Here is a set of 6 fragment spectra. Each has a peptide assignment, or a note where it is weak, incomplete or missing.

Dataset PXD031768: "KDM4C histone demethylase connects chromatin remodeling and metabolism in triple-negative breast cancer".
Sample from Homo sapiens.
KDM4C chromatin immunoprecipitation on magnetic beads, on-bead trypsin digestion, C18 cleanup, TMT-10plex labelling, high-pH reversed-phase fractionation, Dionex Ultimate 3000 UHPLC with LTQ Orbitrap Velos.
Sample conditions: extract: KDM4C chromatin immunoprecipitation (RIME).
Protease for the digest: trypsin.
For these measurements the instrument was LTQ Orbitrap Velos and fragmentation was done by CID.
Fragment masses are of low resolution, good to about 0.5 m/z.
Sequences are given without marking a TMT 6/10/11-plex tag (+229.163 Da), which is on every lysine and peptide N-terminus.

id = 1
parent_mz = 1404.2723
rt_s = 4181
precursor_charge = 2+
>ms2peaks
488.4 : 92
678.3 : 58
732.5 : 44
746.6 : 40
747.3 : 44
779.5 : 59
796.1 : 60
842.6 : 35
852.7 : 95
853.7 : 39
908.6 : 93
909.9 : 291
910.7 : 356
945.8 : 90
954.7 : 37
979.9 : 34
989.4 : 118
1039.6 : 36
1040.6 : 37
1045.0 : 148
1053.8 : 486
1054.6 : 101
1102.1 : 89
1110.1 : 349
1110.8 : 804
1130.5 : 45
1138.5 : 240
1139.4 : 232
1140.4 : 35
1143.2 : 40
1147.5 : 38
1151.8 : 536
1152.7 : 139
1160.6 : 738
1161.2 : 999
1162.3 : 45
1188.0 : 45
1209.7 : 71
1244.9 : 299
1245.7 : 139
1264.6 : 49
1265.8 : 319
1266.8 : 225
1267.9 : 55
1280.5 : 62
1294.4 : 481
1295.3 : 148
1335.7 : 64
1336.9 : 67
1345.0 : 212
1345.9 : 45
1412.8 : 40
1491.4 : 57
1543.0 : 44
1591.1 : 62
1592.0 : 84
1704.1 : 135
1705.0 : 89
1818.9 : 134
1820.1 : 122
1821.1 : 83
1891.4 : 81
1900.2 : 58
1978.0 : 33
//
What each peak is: y5 = 488.4, y10 = 989.4, y16 = 1900.2, b4 = 678.3, b5 +T = 779.5, b6 +E = 908.6, b7 +K = 1265.8, b10 +PEV = 1591.1, b11 +I = 1704.1, b11(2+) = 852.7, b12 +D = 1818.9, b13(2+) +A = 945.8, b15(2+) +SE = 1053.8, b16(2+) +L = 1110.1, b17(2+) +T = 1160.6, b19(2+) +PA = 1244.9, b20(2+) +V = 1294.4, b17-H2O(2+) = 1151.8, b21(2+) or b8-H2O = 1345.0, b7 M+1 = 1266.8, b11 M+1 = 1705.0, b12 M+1 = 1820.1
Top hit: TFTVTEKPEVIDASELTPAVTT (99%)
Calculated monoisotopic mass: 2806.5258 Da | Share of listed intensity explained: 48% | Precursor neutral mass: 2806.530 Da | Cleavage: one end was not made by the enzyme

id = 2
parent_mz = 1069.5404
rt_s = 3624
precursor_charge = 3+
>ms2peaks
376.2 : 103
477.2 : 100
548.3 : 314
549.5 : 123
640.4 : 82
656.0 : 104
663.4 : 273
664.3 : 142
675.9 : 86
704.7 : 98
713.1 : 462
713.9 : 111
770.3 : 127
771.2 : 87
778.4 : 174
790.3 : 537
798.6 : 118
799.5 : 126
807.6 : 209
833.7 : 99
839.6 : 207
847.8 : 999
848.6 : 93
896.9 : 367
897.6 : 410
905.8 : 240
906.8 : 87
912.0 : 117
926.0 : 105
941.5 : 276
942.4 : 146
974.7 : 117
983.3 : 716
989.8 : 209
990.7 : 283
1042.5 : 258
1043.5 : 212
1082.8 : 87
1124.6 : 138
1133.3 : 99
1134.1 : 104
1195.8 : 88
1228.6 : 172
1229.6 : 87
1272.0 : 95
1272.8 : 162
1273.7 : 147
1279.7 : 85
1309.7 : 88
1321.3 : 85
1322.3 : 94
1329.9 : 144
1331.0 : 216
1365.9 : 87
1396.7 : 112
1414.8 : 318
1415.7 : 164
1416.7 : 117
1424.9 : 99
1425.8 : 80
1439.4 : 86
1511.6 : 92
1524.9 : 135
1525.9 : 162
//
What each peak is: nothing assigned
Top hit: no peptide assigned
Precursor neutral mass: 3205.599 Da

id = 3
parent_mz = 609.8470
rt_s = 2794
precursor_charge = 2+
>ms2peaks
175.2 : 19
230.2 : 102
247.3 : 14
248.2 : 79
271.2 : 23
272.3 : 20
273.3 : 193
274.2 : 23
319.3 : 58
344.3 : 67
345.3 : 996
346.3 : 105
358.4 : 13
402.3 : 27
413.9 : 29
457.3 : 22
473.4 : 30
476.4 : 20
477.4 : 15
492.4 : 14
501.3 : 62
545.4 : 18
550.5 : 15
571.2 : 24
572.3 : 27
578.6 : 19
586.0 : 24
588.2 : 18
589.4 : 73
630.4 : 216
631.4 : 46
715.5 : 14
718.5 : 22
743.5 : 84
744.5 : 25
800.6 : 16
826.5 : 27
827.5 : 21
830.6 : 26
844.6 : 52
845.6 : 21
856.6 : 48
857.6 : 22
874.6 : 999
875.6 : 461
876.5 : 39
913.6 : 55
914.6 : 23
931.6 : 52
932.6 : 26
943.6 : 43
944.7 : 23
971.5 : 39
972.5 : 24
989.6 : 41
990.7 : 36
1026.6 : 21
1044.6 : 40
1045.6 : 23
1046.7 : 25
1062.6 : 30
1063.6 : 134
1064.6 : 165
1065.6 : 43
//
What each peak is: y1 +R = 175.2, y4 +TSL = 476.4, y5 +L = 589.4, y6 +E = 718.5, y8 +GV = 874.6, b1 +N(+0.98) = 345.3, b2 +G = 402.3, b3 +V = 501.3, b4 +E = 630.4, b5 +L = 743.5, b6 +T = 844.6, b7 +S = 931.6, b8 +L = 1044.6, y2-NH3 = 271.2, y8-H2O = 856.6, b6-H2O = 826.5, b7-H2O = 913.6, b8-H2O = 1026.6, a3 = 473.4, b4 M+1 = 631.4, b5 M+1 = 744.5, b6 M+1 = 845.6, y8 M+1 = 875.6, b7 M+1 = 932.6, b8 M+1 = 1045.6
Top hit: N(+0.98)GVELTSLR (99%)
Calculated monoisotopic mass: 1217.6819 Da | Share of listed intensity explained: 68% | Precursor neutral mass: 1217.679 Da

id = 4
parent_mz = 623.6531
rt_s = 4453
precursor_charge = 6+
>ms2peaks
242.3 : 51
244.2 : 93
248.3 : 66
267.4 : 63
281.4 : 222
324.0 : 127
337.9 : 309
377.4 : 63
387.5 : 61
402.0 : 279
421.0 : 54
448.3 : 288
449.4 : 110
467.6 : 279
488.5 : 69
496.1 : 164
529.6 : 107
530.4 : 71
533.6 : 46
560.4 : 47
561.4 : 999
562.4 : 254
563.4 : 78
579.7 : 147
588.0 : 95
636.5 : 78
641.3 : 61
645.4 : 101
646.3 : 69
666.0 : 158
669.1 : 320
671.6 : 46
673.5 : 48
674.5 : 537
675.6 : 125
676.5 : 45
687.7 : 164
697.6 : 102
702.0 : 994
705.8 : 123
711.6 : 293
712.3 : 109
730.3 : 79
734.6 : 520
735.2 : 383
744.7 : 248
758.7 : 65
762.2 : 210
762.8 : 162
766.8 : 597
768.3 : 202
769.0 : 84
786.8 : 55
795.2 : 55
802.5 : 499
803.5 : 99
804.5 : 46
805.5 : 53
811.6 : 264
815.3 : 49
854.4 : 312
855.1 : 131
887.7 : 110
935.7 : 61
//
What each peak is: y4 = 562.4, y6 +EN = 805.5, y17(3+) = 669.1, y21(3+) = 811.6, y23(3+) +VE = 887.7, b1 +M(+15.99) = 377.4, b2 +A = 448.3, b3 +L = 561.4, b4 +I = 674.5, b4(2+) = 337.9, b5 +Q = 802.5, y14(2+) or y22(3+) = 854.4, b2 M+1 = 449.4, y4 M+1 = 563.4, b4 M+1 = 675.6, b5 M+1 = 803.5
Top hit: M(+15.99)ALIQMGSVEEAVQALIDLHN(+0.98)HDLGENHHLR (35%) or M(+15.99)ALIQMGSVEEAVQALIDLHNHDLGENHHLR isolated at M+1 (25%) or M(+15.99)ALIQMGSVEEAVQALIDLHNHDLGEN(+0.98)HHLR (20%)
Precursor neutral mass: 3735.875 Da

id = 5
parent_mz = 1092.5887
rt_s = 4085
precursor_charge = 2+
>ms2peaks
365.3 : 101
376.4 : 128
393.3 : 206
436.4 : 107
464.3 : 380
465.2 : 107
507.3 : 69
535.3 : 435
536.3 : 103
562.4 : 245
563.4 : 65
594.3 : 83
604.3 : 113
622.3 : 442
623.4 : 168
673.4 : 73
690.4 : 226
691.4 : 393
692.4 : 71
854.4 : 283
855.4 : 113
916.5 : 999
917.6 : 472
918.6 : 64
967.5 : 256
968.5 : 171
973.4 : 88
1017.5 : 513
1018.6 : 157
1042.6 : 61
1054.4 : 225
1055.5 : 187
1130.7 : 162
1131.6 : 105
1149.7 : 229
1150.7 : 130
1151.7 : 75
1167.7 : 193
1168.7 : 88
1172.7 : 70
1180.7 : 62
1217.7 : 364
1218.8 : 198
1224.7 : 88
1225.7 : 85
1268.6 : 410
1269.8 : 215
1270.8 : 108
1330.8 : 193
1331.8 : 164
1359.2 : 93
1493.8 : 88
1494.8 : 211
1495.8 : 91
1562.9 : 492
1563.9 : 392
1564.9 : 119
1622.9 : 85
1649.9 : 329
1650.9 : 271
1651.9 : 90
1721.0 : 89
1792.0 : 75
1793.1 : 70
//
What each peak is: y1 +K = 376.4, y2 +W = 562.4, y3 +Q = 690.4, y5 +PE = 916.5, y6 +T = 1017.5, y7 +L = 1130.7, y8 +S = 1217.7, y9 +L = 1330.8, y10 +Y = 1493.8, y11 +S(-18.01) = 1562.9, y12 +S = 1649.9, y13 +A = 1721.0, y14 +A = 1792.0, b1 +Y = 393.3, b2 +A = 464.3, b3 +A = 535.3, b4 +S = 622.3, b5 +S(-18.01) = 691.4, b6 +Y = 854.4, b7 +L = 967.5, b8 +S = 1054.4, b9 +L = 1167.7, b10 +T = 1268.6, b12 +PE = 1494.8, b13 +Q = 1622.9, b4-H2O = 604.3, b9-H2O = 1149.7, a1 = 365.3, a2 = 436.4, a3 = 507.3, a4 = 594.3, b2 M+1 = 465.2, b3 M+1 = 536.3, y2 M+1 = 563.4, b4 M+1 = 623.4, b5 M+1 = 692.4, b6 M+1 = 855.4, y5 M+1 = 917.6, b7 M+1 = 968.5, y6 M+1 = 1018.6, b8 M+1 = 1055.5, y7 M+1 = 1131.6, b9-H2O M+1 = 1150.7, b9 M+1 = 1168.7, y8 M+1 = 1218.8, b10 M+1 = 1269.8, y9 M+1 = 1331.8, b12 M+1 = 1495.8, y11 M+1 = 1563.9, y12 M+1 = 1650.9, y14 M+1 = 1793.1
Top hit: YAASS(-18.01)YLSLTPEQWK (80%) or YAAS(-18.01)SYLSLTPEQWK (10%)
The site of the modification is ambiguous.
Precursor neutral mass: 2183.163 Da

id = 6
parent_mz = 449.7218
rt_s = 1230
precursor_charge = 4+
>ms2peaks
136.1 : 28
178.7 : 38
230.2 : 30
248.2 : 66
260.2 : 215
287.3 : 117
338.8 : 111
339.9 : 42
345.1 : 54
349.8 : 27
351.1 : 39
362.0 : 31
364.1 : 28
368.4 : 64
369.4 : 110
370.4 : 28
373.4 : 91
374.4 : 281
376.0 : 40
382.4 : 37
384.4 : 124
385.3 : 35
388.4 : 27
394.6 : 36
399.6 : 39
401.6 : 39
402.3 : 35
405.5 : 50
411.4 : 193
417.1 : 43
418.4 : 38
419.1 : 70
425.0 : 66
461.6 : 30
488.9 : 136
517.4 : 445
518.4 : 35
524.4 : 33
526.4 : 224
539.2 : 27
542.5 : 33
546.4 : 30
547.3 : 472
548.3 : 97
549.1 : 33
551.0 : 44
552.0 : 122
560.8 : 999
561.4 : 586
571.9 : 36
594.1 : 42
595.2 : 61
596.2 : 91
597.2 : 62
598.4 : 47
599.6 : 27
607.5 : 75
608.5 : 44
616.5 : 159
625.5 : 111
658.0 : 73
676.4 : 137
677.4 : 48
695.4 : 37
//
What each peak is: y3 +GHR = 369.4, y7 = 695.4, y10(2+) +SGH = 488.9, y11(2+) +G = 517.4, y12(2+) +S = 560.8, y12(3+) = 374.4, y13(2+) +E = 625.5, b1 +G = 287.3, b2 +P = 384.4, b3 +Y = 547.3, b4 +E = 676.4, y13-H2O(2+) = 616.5, imm Y = 136.1, y3 M+1 = 370.4, b2 M+1 = 385.3, b3 M+1 = 548.3
Top hit: GPYESGSGHSS(-18.01)GLGHR (65%) or GPYESGSGHS(-18.01)SGLGHR (15%) or GPYES(-18.01)GSGHSSGLGHR (5%)
The site of the modification is ambiguous.
Precursor neutral mass: 1794.858 Da